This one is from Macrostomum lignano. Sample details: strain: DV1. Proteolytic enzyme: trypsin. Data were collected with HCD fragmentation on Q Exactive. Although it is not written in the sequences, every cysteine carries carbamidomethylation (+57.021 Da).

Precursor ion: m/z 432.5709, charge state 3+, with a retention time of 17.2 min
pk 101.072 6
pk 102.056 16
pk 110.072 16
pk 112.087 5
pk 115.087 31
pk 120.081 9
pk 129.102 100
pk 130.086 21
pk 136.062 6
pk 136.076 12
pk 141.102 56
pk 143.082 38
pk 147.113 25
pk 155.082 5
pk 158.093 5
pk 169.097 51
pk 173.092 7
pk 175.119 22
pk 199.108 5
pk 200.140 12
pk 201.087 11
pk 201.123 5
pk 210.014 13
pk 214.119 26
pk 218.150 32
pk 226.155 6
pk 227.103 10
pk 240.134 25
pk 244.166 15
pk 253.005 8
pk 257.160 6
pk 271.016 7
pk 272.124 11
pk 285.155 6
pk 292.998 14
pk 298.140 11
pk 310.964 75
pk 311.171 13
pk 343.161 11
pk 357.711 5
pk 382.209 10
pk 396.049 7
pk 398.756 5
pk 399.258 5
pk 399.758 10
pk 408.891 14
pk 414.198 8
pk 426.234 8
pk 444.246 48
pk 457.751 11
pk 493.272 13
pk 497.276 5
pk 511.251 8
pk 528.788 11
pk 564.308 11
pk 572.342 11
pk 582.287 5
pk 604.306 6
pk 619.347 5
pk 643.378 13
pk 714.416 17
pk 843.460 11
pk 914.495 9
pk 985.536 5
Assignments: 147.113 [y1], 218.150 [y2], 444.246 [y4], 572.342 [y5], 643.378 [y6], 714.416 [y7], 357.711 [y7^2], 843.460 [y8], 914.495 [y9], 457.751 [y9^2], 985.536 [y10], 493.272 [y10^2], 528.788 [y11^2], 564.308 [y12^2], 408.891 [y13^3], 169.097 [b2], 240.134 [b3], 311.171 [b4], 382.209 [b5], 582.287 [b7], 129.102 [y1-H2O], 130.086 [y1-NH3], 200.140 [y2-H2O], 201.123 [y2-NH3], 426.234 [y4-H2O], 141.102 [a2], 115.087 [internal-AA-CO], 143.082 [internal-AA], 173.092 [internal-AE-CO], 199.108 [internal-PE-CO], 201.087 [internal-AE], 214.119 [internal-AAA], 226.155 [internal-KP], 227.103 [internal-PE], 272.124 [internal-AAE], 285.155 [internal-AAAA], 298.140 [internal-PEA], 343.161 [internal-AAAE], 511.251 [internal-PAAAAE], 102.056 [E immonium]
Candidate: APAAAAEAAKPEAK
Posterior probability: 0.99
Theoretical neutral mass: 1294.6881 Da; Explained intensity: 73%; Backbone bonds with an ion: 12 of 13; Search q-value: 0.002; Order not shown by the fragments: P11-E12